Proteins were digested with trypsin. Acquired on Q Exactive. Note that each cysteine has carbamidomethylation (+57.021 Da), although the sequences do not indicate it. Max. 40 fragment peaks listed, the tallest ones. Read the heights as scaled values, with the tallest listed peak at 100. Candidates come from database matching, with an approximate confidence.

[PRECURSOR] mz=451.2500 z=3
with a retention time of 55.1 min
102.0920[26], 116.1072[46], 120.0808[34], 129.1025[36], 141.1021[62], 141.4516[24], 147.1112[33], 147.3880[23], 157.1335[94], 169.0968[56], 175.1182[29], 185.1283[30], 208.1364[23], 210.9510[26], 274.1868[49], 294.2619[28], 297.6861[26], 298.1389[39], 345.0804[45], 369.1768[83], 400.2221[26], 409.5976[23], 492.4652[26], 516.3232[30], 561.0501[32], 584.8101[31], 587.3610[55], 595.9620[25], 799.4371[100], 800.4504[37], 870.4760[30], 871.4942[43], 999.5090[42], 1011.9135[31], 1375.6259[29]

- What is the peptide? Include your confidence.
  1. IAPAEAPDAK(+114.04)VR [99%]

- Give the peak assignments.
    157.13 a2
  175.12 y1
  185.13 b2
  274.19 y2
  298.14 int PAE
  369.18 int APAE
  400.22 y6(2+)
  516.32 y3
  587.36 y4
  799.44 y6
  870.48 y7
  999.51 y8

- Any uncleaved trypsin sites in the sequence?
  None were missed.

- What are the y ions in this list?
  y1, y2, y3, y4, y6, y7 and y8.